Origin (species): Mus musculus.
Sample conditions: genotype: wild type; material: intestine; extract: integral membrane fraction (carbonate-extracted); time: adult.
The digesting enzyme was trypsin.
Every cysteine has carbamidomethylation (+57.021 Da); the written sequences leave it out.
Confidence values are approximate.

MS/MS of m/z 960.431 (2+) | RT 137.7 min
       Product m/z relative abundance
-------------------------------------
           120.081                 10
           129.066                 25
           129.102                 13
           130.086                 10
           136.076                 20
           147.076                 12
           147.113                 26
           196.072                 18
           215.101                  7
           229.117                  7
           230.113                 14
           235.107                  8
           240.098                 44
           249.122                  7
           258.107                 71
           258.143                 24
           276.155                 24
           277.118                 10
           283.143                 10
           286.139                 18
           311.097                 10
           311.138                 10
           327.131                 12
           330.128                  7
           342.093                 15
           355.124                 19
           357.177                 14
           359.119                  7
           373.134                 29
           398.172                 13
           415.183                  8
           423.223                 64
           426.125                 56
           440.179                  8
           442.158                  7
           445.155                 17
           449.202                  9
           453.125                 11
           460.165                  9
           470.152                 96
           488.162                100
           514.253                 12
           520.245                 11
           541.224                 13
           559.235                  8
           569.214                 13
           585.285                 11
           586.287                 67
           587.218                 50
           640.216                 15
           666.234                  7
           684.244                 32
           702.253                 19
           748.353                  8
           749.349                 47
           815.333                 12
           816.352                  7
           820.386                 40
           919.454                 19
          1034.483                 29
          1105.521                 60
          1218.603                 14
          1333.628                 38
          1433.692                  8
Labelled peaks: imm(F) 120.081, y(1)-H2O+ 129.102, y(1)-NH3+ 130.086, imm(Y) 136.076, y(1)+ 147.113, int. DV 215.101, int. DI 229.117, a(2)+ 230.113, int. AY 235.107, b(2)-H2O+ 240.098, int. FE-CO 249.122, b(2)+ 258.107, y(2)-H2O+ 258.143, y(2)+ 276.155, int. FE 277.118, int. YF-CO 283.143, int. ADV 286.139, int. YF 311.138, int. YY 327.131, int. DDV 330.128, b(3)-H2O+ 355.124, int. ADVA 357.177, int. QDD 359.119, b(3)+ 373.134, int. AYY 398.172, int. DIAD 415.183, y(3)+ 423.223, int. YFE 440.179, int. DDVD 445.155, int. DVAY 449.202, a(4)+ 460.165, b(4)-H2O+ 470.152, b(4)+ 488.162, b(5)-H2O+ 569.214, y(4)+ 586.287, b(6)-H2O+ 684.244, b(6)+ 702.253, y(5)+ 749.349, b(7)+ 815.333, y(6)+ 820.386, y(7)+ 919.454, y(8)+ 1034.483, y(9)+ 1105.521, y(10)+ 1218.603, y(11)+ 1333.628
Rank 1: [Formyl]-TQDDVDIADVAYYFEK
Assignment confidence: moderate, 65%
Other candidates: T[Formyl]QDDVDIADVAYYFEK (very weak, 25%)
Precursor neutral mass: 1918.847 Da